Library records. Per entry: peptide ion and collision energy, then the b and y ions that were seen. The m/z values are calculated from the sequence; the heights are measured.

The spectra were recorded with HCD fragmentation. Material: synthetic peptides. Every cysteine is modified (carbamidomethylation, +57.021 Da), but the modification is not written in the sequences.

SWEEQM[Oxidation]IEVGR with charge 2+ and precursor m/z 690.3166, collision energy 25
175.119  5 = y1+ | 232.140  58 = y2+ | 274.119  100 = b2+ | 331.209  29 = y3+ | 360.689  1 = y6++
403.161  28 = b3+ | 424.718  4 = y7++ | 460.251  45 = y4+ | 489.240  2 = y8++ | 532.204  12 = b4+
553.761  14 = y9++ | 573.336  26 = y5+ | 646.801  10 = y10++ | 660.262  5 = b5+ | 720.371  27 = y6+
807.298  8 = b6+ | 848.429  33 = y7+ | 920.382  6 = b7+ | 977.472  50 = y8+ | 1049.424  6 = b8+
1106.515  71 = y9+ | 1148.493  5 = b9+ | 1205.514  1 = b10+

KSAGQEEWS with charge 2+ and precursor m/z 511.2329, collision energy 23
106.050  8 = y1+ | 216.134  2 = b2+ | 287.171  3 = b3+ | 292.129  39 = y2+ | 301.151  1 = b6++
344.193  1 = b4+ | 365.672  4 = b7++ | 421.172  2 = y3+ | 458.712  26 = b8++ | 472.251  9 = b5+
550.214  3 = y4+ | 601.294  11 = b6+ | 678.273  1 = y5+ | 730.337  100 = b7+ | 735.294  1 = y6+
806.332  1 = y7+ | 893.364  1 = y8+ | 916.416  29 = b8+

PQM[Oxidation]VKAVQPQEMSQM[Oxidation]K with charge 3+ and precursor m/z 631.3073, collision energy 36
147.113  14 = y1+ | 226.119  100 = b2+ | 294.148  31 = y2+ | 336.181  12 = b6++ | 373.154  53 = b3+
385.715  6 = b7++ | 422.207  3 = y3+ | 449.744  4 = b8++ | 472.222  72 = b4+ | 497.720  34 = y8++
509.239  29 = y4+ | 600.317  16 = b5+ | 626.821  4 = b11++ | 640.279  23 = y5+ | 671.354  20 = b6+
769.322  28 = y6+ | 770.423  15 = b7+ | 897.380  5 = y7+ | 898.482  19 = b8+ | 994.433  63 = y8+
1122.492  4 = y9+